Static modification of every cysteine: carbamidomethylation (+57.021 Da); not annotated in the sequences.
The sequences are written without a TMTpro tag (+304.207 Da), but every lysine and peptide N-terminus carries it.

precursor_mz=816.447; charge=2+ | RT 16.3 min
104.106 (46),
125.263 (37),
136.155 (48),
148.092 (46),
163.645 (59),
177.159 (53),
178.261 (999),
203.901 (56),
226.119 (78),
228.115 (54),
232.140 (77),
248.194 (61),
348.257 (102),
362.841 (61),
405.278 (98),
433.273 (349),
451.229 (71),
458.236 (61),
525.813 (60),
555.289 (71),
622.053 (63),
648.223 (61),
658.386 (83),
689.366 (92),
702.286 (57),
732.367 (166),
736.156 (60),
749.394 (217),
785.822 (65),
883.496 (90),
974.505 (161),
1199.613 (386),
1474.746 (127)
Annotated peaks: y2 +GR at 232.140, y4 +PE at 458.236, y5 +P at 555.289, y7 +PP at 749.394, y9 +PQ at 974.505, y11 +PQ at 1199.613, b1 +Q at 433.273, b3 +PQ at 658.386, b5 +PQ at 883.496, y7-NH3 at 732.367, a1 at 405.278, PQ internal at 226.119, PQPQ internal at 451.229
Peptide: QPQPQPPPPEGR, almost certain, 99%
Molecular formula: C66[13C]7H115N19[15N]2O21; Share of listed intensity explained: 46%; Cleavages seen: 6 of 11; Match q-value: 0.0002; Source protein: Methionine--tRNA ligase, cytoplasmic (Mars1, Q68FL6); Observed mass: 1630.879 Da

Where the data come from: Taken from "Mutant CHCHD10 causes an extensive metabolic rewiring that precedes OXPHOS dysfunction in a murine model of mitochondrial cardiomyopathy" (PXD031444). Organism of origin: Mus musculus. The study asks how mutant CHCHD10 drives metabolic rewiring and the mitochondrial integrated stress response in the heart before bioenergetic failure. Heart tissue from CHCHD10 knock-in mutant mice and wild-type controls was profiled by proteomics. Sample details: material: heart. The proteins were cleaved with trypsin. The measurements used Orbitrap Fusion Lumos as the mass spectrometer and HCD for fragmentation.